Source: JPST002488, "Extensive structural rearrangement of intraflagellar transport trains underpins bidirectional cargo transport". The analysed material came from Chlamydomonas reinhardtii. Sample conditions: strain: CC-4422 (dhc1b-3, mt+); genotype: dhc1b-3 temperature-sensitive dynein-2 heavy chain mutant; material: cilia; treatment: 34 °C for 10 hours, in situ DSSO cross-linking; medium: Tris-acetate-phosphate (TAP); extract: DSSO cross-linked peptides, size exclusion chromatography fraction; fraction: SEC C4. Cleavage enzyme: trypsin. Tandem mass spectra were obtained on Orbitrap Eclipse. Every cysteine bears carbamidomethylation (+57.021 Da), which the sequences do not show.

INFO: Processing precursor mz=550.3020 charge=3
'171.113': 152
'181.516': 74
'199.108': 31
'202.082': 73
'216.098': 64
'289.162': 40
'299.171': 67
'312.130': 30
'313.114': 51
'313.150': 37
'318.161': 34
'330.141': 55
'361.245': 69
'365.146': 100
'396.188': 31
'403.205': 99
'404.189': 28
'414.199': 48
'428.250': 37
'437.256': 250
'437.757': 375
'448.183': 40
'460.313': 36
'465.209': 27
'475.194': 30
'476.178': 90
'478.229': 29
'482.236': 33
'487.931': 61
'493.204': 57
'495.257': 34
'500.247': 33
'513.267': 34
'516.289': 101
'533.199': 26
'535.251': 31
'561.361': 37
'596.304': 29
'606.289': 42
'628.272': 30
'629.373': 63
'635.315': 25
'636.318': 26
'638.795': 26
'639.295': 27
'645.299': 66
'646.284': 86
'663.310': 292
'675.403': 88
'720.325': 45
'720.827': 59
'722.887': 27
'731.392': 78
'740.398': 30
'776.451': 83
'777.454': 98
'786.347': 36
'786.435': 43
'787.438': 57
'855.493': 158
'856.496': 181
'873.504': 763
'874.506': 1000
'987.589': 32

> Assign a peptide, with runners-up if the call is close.
GIQSNYLPTNTVTLK [0.99]

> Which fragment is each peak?
361.245: y3 | 460.313: y4 | 561.361: y5 | 675.403: y6 | 776.451: y7 | 873.504: y8 | 437.256: y8++ | 171.113: b2 | 299.171: b3 | 500.247: b5 | 663.310: b6 | 855.493: y8-H2O | 428.250: y8-H2O++ | 787.438: y14-H2O++ | 482.236: b5-H2O | 645.299: b6-H2O | 646.284: b6-NH3 | 635.315: a6 | 199.108: PT internal | 202.082: SN internal | 216.098: QS internal | 312.130: QSN-H2O internal | 313.150: PTN internal | 330.141: QSN internal | 365.146: SNY internal | 414.199: PTNT internal | 478.229: SNYL internal | 493.204: QSNY internal | 513.267: PTNTV internal
Probably mixed in: QKDKEGQDAFEYMLLNGGR/4 at m/z 550.52, with 289.162: y3 | 403.205: y4 | 516.289: y5 | 629.373: y6